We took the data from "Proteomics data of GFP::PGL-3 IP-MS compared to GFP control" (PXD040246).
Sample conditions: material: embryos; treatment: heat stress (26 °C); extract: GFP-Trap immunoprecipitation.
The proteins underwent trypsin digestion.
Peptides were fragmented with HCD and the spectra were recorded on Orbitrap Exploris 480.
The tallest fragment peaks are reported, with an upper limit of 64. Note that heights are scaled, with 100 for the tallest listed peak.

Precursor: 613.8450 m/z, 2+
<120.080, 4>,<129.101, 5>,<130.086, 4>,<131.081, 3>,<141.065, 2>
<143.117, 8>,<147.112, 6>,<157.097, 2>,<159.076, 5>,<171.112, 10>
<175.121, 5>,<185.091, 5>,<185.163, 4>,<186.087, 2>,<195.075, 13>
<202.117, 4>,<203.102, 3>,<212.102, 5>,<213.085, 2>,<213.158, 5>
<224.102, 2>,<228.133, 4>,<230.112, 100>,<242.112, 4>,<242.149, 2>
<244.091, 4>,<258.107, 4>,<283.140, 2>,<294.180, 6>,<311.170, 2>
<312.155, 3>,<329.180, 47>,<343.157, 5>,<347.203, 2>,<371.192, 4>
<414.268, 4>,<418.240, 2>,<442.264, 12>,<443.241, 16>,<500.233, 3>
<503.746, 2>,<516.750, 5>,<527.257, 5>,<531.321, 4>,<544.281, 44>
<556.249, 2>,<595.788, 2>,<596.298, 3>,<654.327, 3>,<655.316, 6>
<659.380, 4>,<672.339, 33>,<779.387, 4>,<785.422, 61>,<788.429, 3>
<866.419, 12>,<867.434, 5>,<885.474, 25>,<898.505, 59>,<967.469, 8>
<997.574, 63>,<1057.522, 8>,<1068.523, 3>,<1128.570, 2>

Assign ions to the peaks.
internal AS-28 at 131.081, internal AS-18 at 141.065, internal AS at 159.076, y(1) at 175.121, internal VI-28 at 185.163, internal NA at 186.087, a(2) at 202.117, b(2)-18 at 212.102, b(2)-17 at 213.085, internal VI at 213.158, internal QV at 228.133, b(2) at 230.112, internal IQ at 242.149, internal PNA at 283.140, b(3)-18 at 311.170, b(3)-17 at 312.155, b(3) at 329.180, a(4) at 414.268, b(4) at 442.264, y(5)-17 at 527.257, y(5) at 544.281, y(6)-18 at 654.327, y(6)-17 at 655.316, y(6) at 672.339, y(7) at 785.422, y(8) at 898.505, y(9) at 997.574

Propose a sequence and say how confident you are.
TQVIIQPNASR (99%)

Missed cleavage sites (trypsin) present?
Count: 0.

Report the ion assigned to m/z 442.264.
At m/z 442.264 the ion is b(4), which denotes the first 4 residues (TQVI), charge 1+.

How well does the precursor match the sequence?
The computed m/z is 613.8462; the error is therefore -2.0 ppm.

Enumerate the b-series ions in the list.
b2, b3 and b4.